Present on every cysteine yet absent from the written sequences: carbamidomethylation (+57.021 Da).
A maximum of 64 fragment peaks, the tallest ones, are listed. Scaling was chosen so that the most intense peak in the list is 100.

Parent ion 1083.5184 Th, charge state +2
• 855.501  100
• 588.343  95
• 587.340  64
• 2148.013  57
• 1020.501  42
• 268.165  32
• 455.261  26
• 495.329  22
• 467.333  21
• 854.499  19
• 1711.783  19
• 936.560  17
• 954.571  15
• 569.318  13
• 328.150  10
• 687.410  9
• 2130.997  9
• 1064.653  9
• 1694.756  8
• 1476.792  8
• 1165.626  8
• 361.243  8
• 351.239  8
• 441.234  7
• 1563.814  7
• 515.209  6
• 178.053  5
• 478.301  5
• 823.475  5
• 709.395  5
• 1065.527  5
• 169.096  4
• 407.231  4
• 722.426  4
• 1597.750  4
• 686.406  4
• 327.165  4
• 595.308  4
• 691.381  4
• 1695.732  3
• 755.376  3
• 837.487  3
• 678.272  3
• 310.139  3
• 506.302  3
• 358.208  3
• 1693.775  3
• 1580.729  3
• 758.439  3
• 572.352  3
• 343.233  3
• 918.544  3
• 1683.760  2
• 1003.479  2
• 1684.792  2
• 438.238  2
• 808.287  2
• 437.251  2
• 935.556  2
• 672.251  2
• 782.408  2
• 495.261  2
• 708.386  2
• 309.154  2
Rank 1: QEESESPVDRPLTENPPNK (probable)
PTMs: none
Chemical formula: C90H144N26O36
Calculated mass: 2165.0237 Da
Explained intensity: 13%
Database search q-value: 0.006
Species: Mus musculus
Order not shown by the fragments: Q1-E5, P7-D9, R10-E14, P17-K19
Peak identities:
y3 358.208
y4 455.261
y10 1165.626
y13 1476.792
y14 1563.814
y14^2 782.408
b14 1597.750
b15 1711.783
y4-18 437.251
y4-17 438.238
b6-18 672.251
b14-17 1580.729
b15-18 1693.775
b15-17 1694.756

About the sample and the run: Taxonomy: Mus musculus. Experimental condition: strain: EGFP-SSC cell line; material: spermatogonial stem cell lysate; time: 48 h differentiation co-culture; extract: biotin-streptavidin peptide pull-down, on-bead digest. The proteins were cleaved with trypsin. Spectrometer: Orbitrap Fusion Lumos. Processing: isotope clusters collapsed and converted to charge 1; other peaks left as measured.